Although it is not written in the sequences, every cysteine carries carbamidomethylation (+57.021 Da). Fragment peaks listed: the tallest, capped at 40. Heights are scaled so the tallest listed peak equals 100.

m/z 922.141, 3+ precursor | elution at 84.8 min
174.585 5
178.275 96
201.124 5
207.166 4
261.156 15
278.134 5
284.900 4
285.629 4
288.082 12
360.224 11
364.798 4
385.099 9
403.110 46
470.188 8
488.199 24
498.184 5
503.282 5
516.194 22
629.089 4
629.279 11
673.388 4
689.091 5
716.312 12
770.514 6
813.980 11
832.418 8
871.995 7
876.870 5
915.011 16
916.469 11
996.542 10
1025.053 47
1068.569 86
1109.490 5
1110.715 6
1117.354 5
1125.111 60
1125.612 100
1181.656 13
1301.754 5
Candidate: DGDDILSGYSDSVAEGRGSLLLAIVGGK, probability 90%
Modified residues: none
Elemental formula: C118H194N32O44
Theoretical neutral mass: 2763.3927 Da
Explained intensity: 74%
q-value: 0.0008
Protein's organism: Saccharomyces cerevisiae
Order taken from the database: D1-D3, S10-D11, S12-L20, L21-I24, G26-K28
Assigned peaks: 201.124 = int(LS) | 261.156 = y3 | 288.082 = b3 | 360.224 = y4 | 385.099 = b4-18 | 403.110 = b4 | 488.199 = a5 | 498.184 = b5-18 | 516.194 = b5 | 629.279 = b6 | 716.312 = b7 | 770.514 = y8 | 813.980 = y17^2 | 915.011 = y19^2 | 916.469 = p-17^3 | 996.542 = y20^2 | 1025.053 = y21^2 | 1068.569 = y22^2 | 1125.111 = y23^2 | 1125.612 = y23^2 isotope | 1181.656 = y24^2

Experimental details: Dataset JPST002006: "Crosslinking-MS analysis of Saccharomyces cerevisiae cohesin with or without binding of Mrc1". The sample analysed here came from Saccharomyces cerevisiae. Sample conditions: material: purified proteins (cohesin, Tof1-Csm3, Chl1); treatment: with Mrc1; extract: size exclusion chromatography crosslink enrichment; fraction: SEC fraction 7. For digestion, trypsin was used. The experiment used Orbitrap Fusion Lumos as its mass spectrometer.